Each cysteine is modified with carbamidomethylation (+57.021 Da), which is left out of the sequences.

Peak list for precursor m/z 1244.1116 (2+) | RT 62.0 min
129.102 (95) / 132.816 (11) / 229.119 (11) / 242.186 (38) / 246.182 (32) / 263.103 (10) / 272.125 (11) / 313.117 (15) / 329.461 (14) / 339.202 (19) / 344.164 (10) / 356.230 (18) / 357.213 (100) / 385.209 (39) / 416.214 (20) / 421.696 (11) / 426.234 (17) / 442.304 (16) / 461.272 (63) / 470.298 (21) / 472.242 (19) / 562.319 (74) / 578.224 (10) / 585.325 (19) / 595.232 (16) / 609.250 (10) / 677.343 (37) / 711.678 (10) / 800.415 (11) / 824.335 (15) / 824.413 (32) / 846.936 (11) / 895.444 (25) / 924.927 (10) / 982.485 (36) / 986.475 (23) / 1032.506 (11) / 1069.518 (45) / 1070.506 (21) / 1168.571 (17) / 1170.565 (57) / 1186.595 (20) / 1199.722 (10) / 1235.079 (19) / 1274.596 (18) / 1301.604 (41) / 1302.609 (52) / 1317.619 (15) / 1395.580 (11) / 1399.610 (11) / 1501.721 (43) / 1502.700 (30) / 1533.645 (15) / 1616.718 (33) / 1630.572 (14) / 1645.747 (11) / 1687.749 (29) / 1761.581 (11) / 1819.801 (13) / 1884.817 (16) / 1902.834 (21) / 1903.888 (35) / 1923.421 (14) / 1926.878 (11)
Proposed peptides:
1. LKDLN[Deamidated]SQADSLMTSSAFDTSQVK | 85%
Elemental formula: C104H171N27O41S
Matched intensity: 62%
Precursor neutral mass: 2486.209 Da
Order not fixed by the main ion series: L1-K2, S6-Q7, A8-D9, S10-L11, S20-Q21, V22-K23
What each peak is:
mz,ion
129.102,y1-H2O
229.119,int. DL
242.186,b2
246.182,y2
263.103,int. FD
339.202,b3-H2O
356.230,y3-H2O
357.213,b3
416.214,int. TSQV
442.304,a4
461.272,y4
470.298,b4
472.242,int. KDLN[Deamidated]
562.319,y5
585.325,b5
677.343,y6
800.415,b7
824.413,y7
895.444,y8
982.485,y9
986.475,b9
1069.518,y10
1170.565,y11
1186.595,b11
1301.604,y12
1302.609,y12 iso1
1501.721,y14

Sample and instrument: Origin (species): Homo sapiens. Experimental condition: clinical group: histologically normal; time: adult; material: retina; extract: basic reversed-phase peptide fractionation; method: basic reversed-phase fractionation, LTQ Orbitrap Elite; fraction: 10. The digesting enzyme was trypsin. Fragmentation | HCD.